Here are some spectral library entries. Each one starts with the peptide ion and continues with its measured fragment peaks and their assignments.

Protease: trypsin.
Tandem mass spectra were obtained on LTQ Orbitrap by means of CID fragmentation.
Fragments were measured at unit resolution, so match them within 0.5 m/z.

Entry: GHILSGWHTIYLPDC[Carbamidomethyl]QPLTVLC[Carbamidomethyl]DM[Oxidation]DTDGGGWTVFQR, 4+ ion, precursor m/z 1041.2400
415.4	3	?
450.4	25	y_3
451.3	4	y_3+i
549.3	8	y_4
589.9	2	?
633.5	10	b_11²⁺ or y_5-NH3
650.6	19	y_5
660.1	3	?
681.0	5	?
690.2	9	b_12²⁺
751.7	5	?
764.3	3	?
836.7	3	y_6
893.5	6	y_7
894.7	3	y_7+i
923.1	9	?
938.1	4	?
939.8	2	?
940.6	6	?
942.4	3	?
950.7	2	y_8
966.4	3	?
988.2	3	?
992.9	2	?
1007.7	6	y_9
1008.4	8	?
1071.9	5	?
1072.9	6	?
1081.3	2	?
1085.0	3	?
1091.0	6	?
1092.6	3	?
1096.5	3	?
1101.8	2	?
1104.0	3	?
1110.1	4	?
1113.5	4	?
1122.3	5	?
1133.9	3	?
1136.4	7	?
1137.4	3	?
1141.0	4	?
1141.7	2	?
1142.9	3	?
1145.2	6	b_20²⁺
1146.0	7	?
1150.8	7	?
1159.2	6	?
1160.1	4	?
1163.1	3	?
1166.2	15	?
1172.0	45	?
1188.9	3	?
1193.7	7	?
1195.2	4	?
1199.5	11	?
1200.9	3	?
1202.1	9	b_21²⁺
1204.1	3	?
1205.6	22	y_11-H2O or b_32³⁺
1221.2	3	?
1223.1	4	?
1223.8	5	y_11
1226.6	11	?
1227.2	9	?
1229.2	3	?
1232.7	56	b_33-H2O³⁺
1235.4	3	?
1237.1	2	?
1238.7	100	b_33³⁺
1239.9	3	?
1243.5	3	?
1259.6	2	?
1265.8	9	b_11
1267.0	3	b_11+i
1276.3	2	?
1281.5	9	b_22²⁺ or b_34-H2O³⁺
1282.6	6	?
1287.3	5	?
1287.9	17	?
1289.7	2	?
1324.9	3	?
1330.2	15	b_35³⁺ or b_23-H2O²⁺
1331.0	5	?
1338.7	2	y_12
1339.9	3	?
1355.1	2	?
1378.8	11	b_12
1379.9	3	b_12+i
1384.1	11	y_24-H2O²⁺ or y_24-NH3²⁺
1393.2	12	?
1424.6	2	?
1464.4	2	?
1470.6	4	?
1569.8	3	?
1579.2	5	?
1607.1	4	?
1639.3	2	?
1663.0	2	?
1664.6	5	?
P(correct): 98%